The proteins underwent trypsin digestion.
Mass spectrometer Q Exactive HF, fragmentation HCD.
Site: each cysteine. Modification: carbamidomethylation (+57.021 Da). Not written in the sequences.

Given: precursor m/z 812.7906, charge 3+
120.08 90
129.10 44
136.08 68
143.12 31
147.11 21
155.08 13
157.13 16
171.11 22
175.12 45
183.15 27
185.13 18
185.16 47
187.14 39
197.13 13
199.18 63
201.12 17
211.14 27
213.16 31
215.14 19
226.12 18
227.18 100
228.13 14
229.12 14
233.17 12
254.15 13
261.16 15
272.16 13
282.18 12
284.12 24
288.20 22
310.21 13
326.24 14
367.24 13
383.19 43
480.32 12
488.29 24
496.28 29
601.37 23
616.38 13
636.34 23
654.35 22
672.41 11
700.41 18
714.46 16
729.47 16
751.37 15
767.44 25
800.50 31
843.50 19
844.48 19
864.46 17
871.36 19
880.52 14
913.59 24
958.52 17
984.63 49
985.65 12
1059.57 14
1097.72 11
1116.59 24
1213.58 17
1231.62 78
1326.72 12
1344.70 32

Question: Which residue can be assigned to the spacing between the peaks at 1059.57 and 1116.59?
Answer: Observed difference: 57.02. Matching residue: glycine (G). Residue mass: 57.02.

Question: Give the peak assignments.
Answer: 175.12 (y1) | 288.20 (y2) | 488.29 (y4) | 601.37 (y5) | 714.46 (y6) | 958.52 (y8) | 1059.57 (y9) | 1116.59 (y10) | 1231.62 (y11) | 1344.70 (y12) | 227.18 (b2) | 326.24 (b3) | 480.32 (b5) | 199.18 (a2) | 254.15 (int VPG) | 272.16 (int ISA) | 284.12 (int PGE) | 310.21 (int LVP) | 367.24 (int LVPG) | 383.19 (int VPGE) | 496.28 (int PGEVI)

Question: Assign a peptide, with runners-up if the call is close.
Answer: {"LLVPGEVISAIIN(+0.98)GTDELLAELR": "high"}

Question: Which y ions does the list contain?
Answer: y1, y2, y4, y5, y6, y8, y9, y10, y11 and y12.

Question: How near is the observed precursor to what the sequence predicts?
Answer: The m/z calculates to 812.7914, so the error is -1.0 ppm.

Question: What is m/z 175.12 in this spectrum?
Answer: The ion y1 gives the peak at m/z 175.12; it corresponds to the last residue (R), charge 1+.

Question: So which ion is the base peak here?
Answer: m/z 227.18 is assigned as b2, that is, the first 2 residues (LL), charge 1+.